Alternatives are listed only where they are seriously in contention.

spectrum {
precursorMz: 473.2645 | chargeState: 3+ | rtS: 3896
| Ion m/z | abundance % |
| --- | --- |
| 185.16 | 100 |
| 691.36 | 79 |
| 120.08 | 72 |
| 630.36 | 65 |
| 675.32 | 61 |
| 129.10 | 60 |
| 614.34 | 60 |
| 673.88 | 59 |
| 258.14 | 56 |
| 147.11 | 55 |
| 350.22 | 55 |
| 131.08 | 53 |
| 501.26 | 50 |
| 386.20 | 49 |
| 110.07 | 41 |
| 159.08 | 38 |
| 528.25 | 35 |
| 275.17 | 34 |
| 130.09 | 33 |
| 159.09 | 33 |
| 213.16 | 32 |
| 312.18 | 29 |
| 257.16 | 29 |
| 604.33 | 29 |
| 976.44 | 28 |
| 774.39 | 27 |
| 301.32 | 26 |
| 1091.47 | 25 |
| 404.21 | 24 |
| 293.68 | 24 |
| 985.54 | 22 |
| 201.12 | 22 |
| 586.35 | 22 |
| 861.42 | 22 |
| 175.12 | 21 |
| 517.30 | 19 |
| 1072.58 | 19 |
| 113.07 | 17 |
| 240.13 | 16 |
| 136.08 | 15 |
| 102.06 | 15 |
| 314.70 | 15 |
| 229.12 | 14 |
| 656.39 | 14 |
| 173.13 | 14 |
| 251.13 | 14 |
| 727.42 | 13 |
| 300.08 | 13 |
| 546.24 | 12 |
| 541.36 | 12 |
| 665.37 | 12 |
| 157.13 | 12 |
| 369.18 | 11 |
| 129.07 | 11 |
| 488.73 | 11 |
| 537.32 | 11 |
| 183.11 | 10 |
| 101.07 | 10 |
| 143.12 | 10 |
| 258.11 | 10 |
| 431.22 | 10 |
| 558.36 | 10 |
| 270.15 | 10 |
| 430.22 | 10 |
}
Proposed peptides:
* ASWRIISSIEQK (very strong)
PTMs: none
Calculated mass: 1416.7725 Da
Bonds covered: 11 of 11
Observed mass: 1416.772 Da
Explained peaks: 147.11 [y1+], 275.17 [y2+], 404.21 [y3+], 517.30 [y4+], 604.33 [y5+], 691.36 [y6+], 537.32 [y9++], 630.36 [y10++], 673.88 [y11++], 159.08 [b2+], 501.26 [b4+], 251.13 [b4++], 614.34 [b5+], 129.10 [y1-H2O+], 130.09 [y1-NH3+], 257.16 [y2-H2O+], 258.14 [y2-NH3+], 386.20 [y3-H2O+], 665.37 [y11-NH3++], 131.08 [a2+], 586.35 [a5+], 173.13 [int IS-CO], 183.11 [int IS-H2O], 201.12 [int IS], 258.11 [int EQ], 430.22 [int SWR], 101.07 [immonium Q], 102.06 [immonium E], 159.09 [immonium W]

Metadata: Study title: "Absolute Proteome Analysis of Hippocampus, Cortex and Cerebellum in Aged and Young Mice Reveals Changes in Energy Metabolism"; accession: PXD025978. Sample origin: Mus musculus. Recorded for this sample: strain: C57BL/10J; extract: SDS lysate, MED FASP LysC and trypsin digest. The proteins had been digested by trypsin. Instrument and fragmentation method: Q Exactive HF, HCD.